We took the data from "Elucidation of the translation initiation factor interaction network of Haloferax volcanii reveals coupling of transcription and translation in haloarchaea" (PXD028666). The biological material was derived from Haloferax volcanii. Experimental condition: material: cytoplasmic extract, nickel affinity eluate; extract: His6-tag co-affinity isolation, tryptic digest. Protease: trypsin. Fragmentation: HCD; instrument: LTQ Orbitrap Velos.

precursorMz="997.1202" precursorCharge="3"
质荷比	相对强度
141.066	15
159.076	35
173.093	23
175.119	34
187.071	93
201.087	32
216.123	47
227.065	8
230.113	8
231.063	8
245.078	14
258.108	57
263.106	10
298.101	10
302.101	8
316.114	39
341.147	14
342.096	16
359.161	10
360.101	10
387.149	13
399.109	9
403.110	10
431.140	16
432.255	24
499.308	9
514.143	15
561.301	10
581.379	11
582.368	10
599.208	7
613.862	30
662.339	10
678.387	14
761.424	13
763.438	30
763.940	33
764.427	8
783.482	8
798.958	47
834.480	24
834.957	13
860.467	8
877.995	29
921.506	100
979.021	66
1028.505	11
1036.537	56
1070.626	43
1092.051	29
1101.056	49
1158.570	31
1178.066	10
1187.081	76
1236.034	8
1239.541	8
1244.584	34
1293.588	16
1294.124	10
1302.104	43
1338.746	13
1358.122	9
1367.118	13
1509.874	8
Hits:
* ADAEDDGDEDDSSAAGIERPLVVTESVAR, confident
Modifications: none | Formula: C120H193N35O54 | Calculated monoisotopic mass: 2988.3432 Da | Precursor mass error: -1.5 ppm | Share of listed intensity explained: 83% | Source protein: ATP-binding protein (JK351_12610, A0A8T5CEP5) | Residues: 39-67 | Protein's organism: Haloferax volcanii | Peptide ends: one end was not made by the enzyme
Marked peaks: 159.076 (a2); 173.093 (AE-CO internal); 175.119 (y1); 187.071 (b2); 201.087 (AE internal); 227.065 (ED-H2O internal); 230.113 (a3); 231.063 (DD internal); 245.078 (ED internal); 258.108 (b3); 298.101 (DAE-H2O internal); 316.114 (DAE internal); 342.096 (EDD-H2O internal); 360.101 (EDD internal); 387.149 (b4); 403.110 (DDGD internal); 431.140 (DAED internal); 432.255 (y4); 561.301 (y5); 613.862 (y11++); 662.339 (y6); 678.387 (y12++); 761.424 (y7); 763.438 (y14++); 763.940 (y14++ isotope); 798.958 (y15++); 834.480 (y16++); 877.995 (y17++); 921.506 (y18++); 979.021 (y19++); 1036.537 (y20++); 1070.626 (y10); 1092.051 (y21-H2O++); 1101.056 (y21++); 1158.570 (y22++); 1178.066 (y23-H2O++); 1187.081 (y23++); 1244.584 (y24++); 1293.588 (y25-NH3++); 1302.104 (y25++); 1338.746 (y12-NH3); 1358.122 (y26-NH3++)